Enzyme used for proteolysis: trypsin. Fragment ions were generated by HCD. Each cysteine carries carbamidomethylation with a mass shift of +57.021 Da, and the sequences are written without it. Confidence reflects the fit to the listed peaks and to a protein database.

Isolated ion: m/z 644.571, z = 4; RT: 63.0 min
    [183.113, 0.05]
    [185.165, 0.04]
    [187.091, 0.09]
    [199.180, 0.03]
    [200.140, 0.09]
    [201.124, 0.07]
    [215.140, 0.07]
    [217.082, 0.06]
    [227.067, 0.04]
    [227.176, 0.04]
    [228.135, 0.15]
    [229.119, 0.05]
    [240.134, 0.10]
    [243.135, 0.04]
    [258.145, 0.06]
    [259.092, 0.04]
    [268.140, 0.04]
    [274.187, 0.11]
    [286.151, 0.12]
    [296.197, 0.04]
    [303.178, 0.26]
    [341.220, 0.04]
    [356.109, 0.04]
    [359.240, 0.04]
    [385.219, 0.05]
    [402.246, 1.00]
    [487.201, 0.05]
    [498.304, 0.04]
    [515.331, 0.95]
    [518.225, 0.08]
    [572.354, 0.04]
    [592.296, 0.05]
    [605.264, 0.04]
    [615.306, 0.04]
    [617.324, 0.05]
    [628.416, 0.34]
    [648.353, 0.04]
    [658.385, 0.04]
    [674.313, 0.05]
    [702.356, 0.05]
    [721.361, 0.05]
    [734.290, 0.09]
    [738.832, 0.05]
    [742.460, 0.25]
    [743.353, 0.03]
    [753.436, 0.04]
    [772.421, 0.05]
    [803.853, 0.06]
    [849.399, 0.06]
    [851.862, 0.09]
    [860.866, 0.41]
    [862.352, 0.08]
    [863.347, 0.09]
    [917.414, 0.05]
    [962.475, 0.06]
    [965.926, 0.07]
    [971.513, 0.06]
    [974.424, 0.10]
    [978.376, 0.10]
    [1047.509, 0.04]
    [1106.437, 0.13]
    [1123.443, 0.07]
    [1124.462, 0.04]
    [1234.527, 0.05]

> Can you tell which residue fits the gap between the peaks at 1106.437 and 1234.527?
A difference of 128.090 is observed; it matches lysine (K), residue mass 128.095.

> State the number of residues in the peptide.
A total of 21 residues.

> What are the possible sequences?
1) KEEMSEEDQKLEEDLNLLVQR, probability 0.99

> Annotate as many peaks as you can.
internal LL-CO at 199.180, internal LN-CO at 200.140, internal DL-CO at 201.124, internal LE-CO at 215.140, internal SE at 217.082, internal LL at 227.176, internal LN at 228.135, internal DL at 229.119, b2-H2O at 240.134, internal LE at 243.135, b2 at 258.145, internal EE at 259.092, y2-NH3 at 286.151, y2 at 303.178, internal LNL at 341.220, y3-NH3 at 385.219, y3 at 402.246, internal LEED at 487.201, y4-NH3 at 498.304, y4 at 515.331, b4 at 518.225, b5 at 605.264, y5 at 628.416, b11(2+) at 674.313, b12(2+) at 738.832, y6 at 742.460, b14-H2O(2+) at 851.862, b14(2+) at 860.866, b7 at 863.347, b15(2+) at 917.414, b16-NH3(2+) at 965.926, b16(2+) at 974.424, b8 at 978.376, b9 at 1106.437, b10 at 1234.527

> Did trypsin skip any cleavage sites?
Yes, 2; the enzyme did not cut after K1 and K10.

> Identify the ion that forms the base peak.
m/z 402.246: y3, the last 3 residues (VQR), charge 1+.

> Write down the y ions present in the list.
y2, y3, y4, y5 and y6.